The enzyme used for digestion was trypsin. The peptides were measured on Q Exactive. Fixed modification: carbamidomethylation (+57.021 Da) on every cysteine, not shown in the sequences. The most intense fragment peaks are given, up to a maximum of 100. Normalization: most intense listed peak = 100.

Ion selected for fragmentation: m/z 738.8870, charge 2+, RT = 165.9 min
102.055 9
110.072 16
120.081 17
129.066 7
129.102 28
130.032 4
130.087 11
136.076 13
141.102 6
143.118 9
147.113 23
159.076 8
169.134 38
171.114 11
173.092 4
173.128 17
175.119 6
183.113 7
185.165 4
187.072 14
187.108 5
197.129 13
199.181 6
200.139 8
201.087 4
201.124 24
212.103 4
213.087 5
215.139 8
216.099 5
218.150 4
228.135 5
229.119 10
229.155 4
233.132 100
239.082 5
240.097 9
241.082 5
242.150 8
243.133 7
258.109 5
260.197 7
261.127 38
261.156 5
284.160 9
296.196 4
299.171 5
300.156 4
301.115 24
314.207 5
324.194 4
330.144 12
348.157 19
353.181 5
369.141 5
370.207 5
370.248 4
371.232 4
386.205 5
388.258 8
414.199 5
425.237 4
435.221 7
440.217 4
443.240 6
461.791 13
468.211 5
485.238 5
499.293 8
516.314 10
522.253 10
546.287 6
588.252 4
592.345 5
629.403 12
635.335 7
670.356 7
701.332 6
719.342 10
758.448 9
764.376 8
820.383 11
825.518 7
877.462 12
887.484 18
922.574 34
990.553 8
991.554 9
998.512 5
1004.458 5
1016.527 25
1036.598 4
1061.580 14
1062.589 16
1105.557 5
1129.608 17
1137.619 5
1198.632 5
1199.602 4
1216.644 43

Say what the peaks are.
147.11 = y1, 260.20 = y2, 388.26 = y3, 516.31 = y4, 629.40 = y5, 758.45 = y6, 887.48 = y7, 1016.53 = y8, 1129.61 = y9, 1216.64 = y10, 261.13 = b2, 348.16 = b3, 129.10 = y1-H2O, 130.09 = y1-NH3, 370.25 = y3-H2O, 371.23 = y3-NH3, 499.29 = y4-NH3, 998.51 = y8-H2O, 1198.63 = y10-H2O, 197.13 = b2-CH4SO, 284.16 = b3-CH4SO, 330.14 = b3-H2O, 233.13 = a2, 296.20 = internal-ISL-H2O, 314.21 = internal-ISL, 370.21 = internal-LQQ, 102.06 = immonium E

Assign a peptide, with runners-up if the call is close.
  M(ox)ISLEEELQQIK (0.99)

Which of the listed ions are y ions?
y1, y2, y3, y4, y5, y6, y7, y8, y9 and y10.

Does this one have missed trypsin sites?
No missed cleavages.